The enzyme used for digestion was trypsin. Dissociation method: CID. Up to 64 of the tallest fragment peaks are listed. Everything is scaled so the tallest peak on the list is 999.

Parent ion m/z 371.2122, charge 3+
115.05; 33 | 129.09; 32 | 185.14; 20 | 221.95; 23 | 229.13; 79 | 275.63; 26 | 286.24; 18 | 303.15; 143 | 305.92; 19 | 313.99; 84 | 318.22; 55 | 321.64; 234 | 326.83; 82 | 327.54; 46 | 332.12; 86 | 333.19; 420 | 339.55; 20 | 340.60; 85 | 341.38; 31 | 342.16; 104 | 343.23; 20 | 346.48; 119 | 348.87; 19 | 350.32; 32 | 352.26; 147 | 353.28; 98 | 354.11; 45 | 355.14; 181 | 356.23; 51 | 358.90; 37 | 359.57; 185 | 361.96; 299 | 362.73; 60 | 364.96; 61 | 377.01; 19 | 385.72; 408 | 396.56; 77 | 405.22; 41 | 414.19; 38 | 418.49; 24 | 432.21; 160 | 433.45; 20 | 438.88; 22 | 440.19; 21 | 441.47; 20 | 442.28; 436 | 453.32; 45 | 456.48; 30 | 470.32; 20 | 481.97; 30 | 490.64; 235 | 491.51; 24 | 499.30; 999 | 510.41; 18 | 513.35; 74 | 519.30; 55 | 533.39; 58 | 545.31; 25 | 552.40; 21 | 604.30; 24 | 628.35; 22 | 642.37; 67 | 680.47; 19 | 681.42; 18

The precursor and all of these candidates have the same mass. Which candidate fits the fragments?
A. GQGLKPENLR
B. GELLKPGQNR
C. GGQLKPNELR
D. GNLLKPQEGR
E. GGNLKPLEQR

E
The number of matched b and y ions is 1 for A, 0 for B, 3 for C, 0 for D and 8 for E.

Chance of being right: 99%
What each peak is: 499.30 -> y8++ | 442.28 -> y7++ | 385.72 -> y6++ | 432.21 -> y3 | 642.37 -> y5 | 519.30 -> y9-NH3++ | 356.23 -> internal-NLK | 405.22 -> b8++ | 414.19 -> y3-H2O | 115.05 -> b2 | 545.31 -> y4